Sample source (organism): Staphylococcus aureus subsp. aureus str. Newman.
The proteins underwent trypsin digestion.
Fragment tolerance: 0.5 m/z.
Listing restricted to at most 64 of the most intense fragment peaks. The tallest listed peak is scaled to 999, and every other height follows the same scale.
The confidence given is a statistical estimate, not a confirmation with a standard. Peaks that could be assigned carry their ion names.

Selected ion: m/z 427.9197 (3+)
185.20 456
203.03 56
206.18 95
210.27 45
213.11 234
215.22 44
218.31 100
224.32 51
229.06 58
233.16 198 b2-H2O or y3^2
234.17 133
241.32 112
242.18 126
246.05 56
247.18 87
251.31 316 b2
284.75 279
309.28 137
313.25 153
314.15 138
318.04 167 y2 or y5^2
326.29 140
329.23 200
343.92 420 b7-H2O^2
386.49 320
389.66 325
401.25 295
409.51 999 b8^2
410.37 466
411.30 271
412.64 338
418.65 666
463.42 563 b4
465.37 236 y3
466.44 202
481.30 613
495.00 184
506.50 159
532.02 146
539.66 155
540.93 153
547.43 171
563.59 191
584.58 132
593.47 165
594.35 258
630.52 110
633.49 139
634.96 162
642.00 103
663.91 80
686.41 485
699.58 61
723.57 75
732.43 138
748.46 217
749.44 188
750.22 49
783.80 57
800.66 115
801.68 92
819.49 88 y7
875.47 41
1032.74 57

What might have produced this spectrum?
#1 LHLVPSGIFYK[Label:13C(6)15N(2)] [98%]

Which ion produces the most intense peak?
m/z 409.51 is labelled b8^2, which refers to the first 8 residues (LHLVPSGI), charge 2+.